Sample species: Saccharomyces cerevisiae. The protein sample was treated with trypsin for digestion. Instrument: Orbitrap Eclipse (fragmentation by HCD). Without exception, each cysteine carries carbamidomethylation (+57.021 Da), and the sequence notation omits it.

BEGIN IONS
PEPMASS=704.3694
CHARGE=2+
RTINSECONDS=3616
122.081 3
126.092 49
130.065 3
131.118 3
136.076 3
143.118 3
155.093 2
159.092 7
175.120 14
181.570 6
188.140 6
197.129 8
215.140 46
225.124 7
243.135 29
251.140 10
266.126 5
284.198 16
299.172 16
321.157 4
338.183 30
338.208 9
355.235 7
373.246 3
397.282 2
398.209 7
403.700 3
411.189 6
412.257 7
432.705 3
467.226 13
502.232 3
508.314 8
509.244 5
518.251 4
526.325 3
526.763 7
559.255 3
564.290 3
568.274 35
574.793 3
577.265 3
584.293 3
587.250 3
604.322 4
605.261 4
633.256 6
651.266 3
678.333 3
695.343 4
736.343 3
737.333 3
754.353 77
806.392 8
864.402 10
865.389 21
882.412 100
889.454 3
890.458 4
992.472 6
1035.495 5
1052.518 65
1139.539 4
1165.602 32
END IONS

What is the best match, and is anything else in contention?
ELLK(+42.01)QWTEYR
Posterior probability: 99%

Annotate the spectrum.
126.092,immonium K(ac)-NH3
136.076,immonium Y
143.118,immonium K(ac)
159.092,immonium W
175.120,y1
215.140,a2
225.124,b2-H2O
243.135,b2
284.198,internal-LK(+42.01)
299.172,internal-K(+42.01)Q
321.157,y2-NH3
338.183,y2
338.208,b3-H2O
397.282,internal-LLK(+42.01)
412.257,internal-LK(+42.01)Q
432.705,y6-H2O++
467.226,y3
508.314,b4-H2O
518.251,y7-NH3++
526.325,b4
526.763,y7++
568.274,y4
574.793,y8-NH3++
736.343,y5-H2O
737.333,y5-NH3
754.353,y5
864.402,y6-H2O
865.389,y6-NH3
882.412,y6
1035.495,y7-NH3
1052.518,y7
1165.602,y8

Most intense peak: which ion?
The m/z 882.412 peak is y6, meaning the last 6 residues (QWTEYR), charge 1+.